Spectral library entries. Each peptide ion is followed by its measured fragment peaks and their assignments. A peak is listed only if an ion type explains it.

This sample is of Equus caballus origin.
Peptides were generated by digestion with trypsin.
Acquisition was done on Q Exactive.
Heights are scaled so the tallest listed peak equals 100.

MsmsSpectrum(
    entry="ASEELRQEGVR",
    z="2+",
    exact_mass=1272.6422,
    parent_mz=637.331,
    peakList={102.056: (37, "imm(E)"), 112.088: (18, "imm(R-NH3)"), 131.082: (26, "a2"), 141.066: (16, "b2-H2O"), 158.093: (29, "y1-NH3"), 159.077: (30, "b2"), 175.120: (100, "y1"), 189.088: (10, "int(SE-CO)"), 217.083: (16, "int(SE)"), 259.094: (12, "int(EE)"), 270.109: (26, "b3-H2O"), 288.120: (9, "b3"), 331.210: (47, "y3"), 346.126: (9, "int(SEE)"), 417.163: (10, "b4"), 460.253: (11, "y4"), 588.312: (23, "y5"), 686.348: (12, "b6"), 727.388: (25, "y6-NH3"), 840.472: (23, "y7-NH3"), 857.498: (42, "y7"), 915.457: (12, "a8"), 943.452: (12, "b8"), 969.514: (22, "y8-NH3"), 986.542: (20, "y8"), 1000.473: (16, "b9"), 1071.547: (20, "a10"), 1098.555: (9, "y9-NH3"), 1099.546: (18, "b10"), 1185.593: (10, "y10-NH3")}
)
How sure: 0.99